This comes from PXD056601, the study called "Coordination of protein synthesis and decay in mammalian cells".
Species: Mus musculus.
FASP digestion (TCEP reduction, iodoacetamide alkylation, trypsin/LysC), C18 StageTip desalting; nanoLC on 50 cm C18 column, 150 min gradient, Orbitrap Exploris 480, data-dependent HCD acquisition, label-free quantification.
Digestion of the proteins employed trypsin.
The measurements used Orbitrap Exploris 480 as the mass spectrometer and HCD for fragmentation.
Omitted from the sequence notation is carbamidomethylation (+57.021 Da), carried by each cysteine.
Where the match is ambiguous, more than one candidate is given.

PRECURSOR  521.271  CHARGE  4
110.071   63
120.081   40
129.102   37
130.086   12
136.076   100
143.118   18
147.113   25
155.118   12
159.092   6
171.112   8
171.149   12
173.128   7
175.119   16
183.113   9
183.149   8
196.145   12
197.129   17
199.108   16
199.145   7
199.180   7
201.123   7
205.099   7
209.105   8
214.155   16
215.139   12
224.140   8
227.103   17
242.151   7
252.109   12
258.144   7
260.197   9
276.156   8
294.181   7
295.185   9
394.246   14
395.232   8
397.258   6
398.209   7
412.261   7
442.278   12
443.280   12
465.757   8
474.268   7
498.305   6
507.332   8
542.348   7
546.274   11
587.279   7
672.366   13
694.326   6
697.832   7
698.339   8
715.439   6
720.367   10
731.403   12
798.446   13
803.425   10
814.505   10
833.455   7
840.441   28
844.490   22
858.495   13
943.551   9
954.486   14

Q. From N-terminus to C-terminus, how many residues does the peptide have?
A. Residue count: 18.

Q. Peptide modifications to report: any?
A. No modifications to list.

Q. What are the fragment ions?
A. 110.07 [immonium H] | 129.10 [y1-18] | 130.09 [y1-17] | 136.08 [immonium Y] | 147.11 [y1] | 214.16 [a2] | 224.14 [b2-18] | 242.15 [b2] | 260.20 [y2] | 394.25 [b4-18] | 395.23 [b4-17] | 397.26 [y3] | 412.26 [b4] | 498.31 [y4] | 507.33 [b5-18] | 546.27 [y9^2] | 697.83 [y12^2] | 698.34 [y12^2 iso1] | 840.44 [y7] | 954.49 [y8]

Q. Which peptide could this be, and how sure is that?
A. QLIGLYTMAHNPNMTHLK
Confidence in the match: 0.99

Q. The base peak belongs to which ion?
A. The peak at m/z 136.076 is immonium Y: the immonium ion of tyrosine.

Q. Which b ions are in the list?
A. b2 and b4.